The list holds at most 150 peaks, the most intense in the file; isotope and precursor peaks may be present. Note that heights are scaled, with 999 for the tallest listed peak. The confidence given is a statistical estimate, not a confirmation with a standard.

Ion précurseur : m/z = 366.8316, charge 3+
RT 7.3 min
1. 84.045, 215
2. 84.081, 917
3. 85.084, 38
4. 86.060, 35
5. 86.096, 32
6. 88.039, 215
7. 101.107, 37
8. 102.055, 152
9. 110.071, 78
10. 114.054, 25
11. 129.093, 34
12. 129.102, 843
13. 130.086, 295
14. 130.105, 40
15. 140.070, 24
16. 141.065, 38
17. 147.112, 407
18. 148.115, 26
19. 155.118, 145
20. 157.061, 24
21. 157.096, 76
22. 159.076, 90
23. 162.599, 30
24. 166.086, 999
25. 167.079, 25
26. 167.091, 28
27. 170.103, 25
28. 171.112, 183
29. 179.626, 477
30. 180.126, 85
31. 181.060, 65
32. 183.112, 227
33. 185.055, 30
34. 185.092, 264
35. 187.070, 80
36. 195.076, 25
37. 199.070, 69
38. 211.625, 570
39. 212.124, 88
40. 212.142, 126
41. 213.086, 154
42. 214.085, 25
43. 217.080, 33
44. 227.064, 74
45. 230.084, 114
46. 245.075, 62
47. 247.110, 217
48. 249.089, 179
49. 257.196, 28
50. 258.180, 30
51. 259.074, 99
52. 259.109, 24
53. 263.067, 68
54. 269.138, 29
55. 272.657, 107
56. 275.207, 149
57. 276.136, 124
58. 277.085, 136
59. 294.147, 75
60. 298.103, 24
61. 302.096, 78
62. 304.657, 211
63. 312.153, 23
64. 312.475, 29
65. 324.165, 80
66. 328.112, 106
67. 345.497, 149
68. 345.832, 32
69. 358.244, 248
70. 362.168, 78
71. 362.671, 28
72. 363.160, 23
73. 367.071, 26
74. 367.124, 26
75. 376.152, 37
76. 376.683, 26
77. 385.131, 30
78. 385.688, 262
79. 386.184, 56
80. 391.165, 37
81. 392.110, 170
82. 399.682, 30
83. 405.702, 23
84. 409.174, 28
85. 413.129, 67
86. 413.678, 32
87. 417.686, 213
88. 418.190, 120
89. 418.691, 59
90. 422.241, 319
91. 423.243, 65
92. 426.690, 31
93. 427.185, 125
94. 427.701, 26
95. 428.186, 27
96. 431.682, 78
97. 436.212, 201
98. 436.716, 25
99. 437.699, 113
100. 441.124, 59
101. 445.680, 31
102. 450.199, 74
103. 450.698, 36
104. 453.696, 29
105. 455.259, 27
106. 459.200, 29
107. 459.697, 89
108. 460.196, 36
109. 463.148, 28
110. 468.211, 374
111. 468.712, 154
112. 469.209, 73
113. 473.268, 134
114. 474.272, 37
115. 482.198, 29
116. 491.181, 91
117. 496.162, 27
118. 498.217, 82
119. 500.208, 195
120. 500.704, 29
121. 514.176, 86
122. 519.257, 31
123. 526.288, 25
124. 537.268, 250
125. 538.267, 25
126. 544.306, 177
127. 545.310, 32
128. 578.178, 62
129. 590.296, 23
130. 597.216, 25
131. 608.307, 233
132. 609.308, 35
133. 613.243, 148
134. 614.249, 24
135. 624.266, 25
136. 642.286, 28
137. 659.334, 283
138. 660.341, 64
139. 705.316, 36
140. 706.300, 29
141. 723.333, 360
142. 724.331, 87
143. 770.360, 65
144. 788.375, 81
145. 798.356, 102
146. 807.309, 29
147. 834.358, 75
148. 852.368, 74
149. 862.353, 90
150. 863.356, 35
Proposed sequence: VM[Oxidation]EDADM[Oxidation]KK [99%]
Chemical formula: C43H75N11O18S2 | Theoretical neutral mass: 1097.4733 Da | Bond coverage: 8 of 8 | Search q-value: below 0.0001 | Precursor neutral mass: 1097.473 Da
Peak labels:
imm E-H2O: 84.045
imm K-NH3: 84.081
imm K-NH3 M+1: 85.084
imm D: 88.039
imm K: 101.107
imm E: 102.055
y1-H2O: 129.102
y1-NH3: 130.086
y1-H2O M+1: 130.105
y1: 147.112
y1 M+1: 148.115
y3-CH4SO++: 179.626
y3-CH4SO++ M+1: 180.126
b2-CH4SO: 183.112
y3++: 211.625
y3++ M+1: 212.124
b2: 247.110
y2-H2O: 257.196
y2-NH3: 258.180
y4++: 269.138
y5-CH4SO++: 272.657
y2: 275.207
internal DAD: 302.096
y5++: 304.657
b3-CH4SO: 312.153
precursor-CH4SO+++: 345.497
precursor-CH4SO+++ M+1: 345.832
y3-CH4SO: 358.244
y6++: 362.168
y6++ M+1: 362.671
b3: 376.152
internal DM[Oxidation]K: 391.165
internal M[Oxidation]ED: 392.110
y7-H2O++: 417.686
y7-H2O++ M+1: 418.190
y7-H2O++ M+2: 418.691
y3: 422.241
y3 M+1: 423.243
y7++: 426.690
internal M[Oxidation]EDA: 463.148
y8-CH4SO++: 468.211
y8-CH4SO++ M+1: 468.712
y4-CH4SO: 473.268
y4-CH4SO M+1: 474.272
b4: 491.181
b5-CH4SO: 498.217
y8++: 500.208
y4-H2O: 519.257
y4: 537.268
y4 M+1: 538.267
y5-CH4SO: 544.306
y5-CH4SO M+1: 545.310
y5-H2O: 590.296
y5: 608.307
y5 M+1: 609.308
b6-CH4SO: 613.243
b6-CH4SO M+1: 614.249
y6-CH4SO: 659.334
y6-CH4SO M+1: 660.341
y6-H2O: 705.316
y6-NH3: 706.300
y6: 723.333
y6 M+1: 724.331
y7-CH4SO: 788.375
y7-H2O: 834.358
y7: 852.368

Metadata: The sample was obtained from Mytilus edulis. The sample: material: digestive gland mitochondria; extract: phosphoprotein enrichment; treatment: normoxic control. The enzyme used for digestion was trypsin. Instrument | Q Exactive.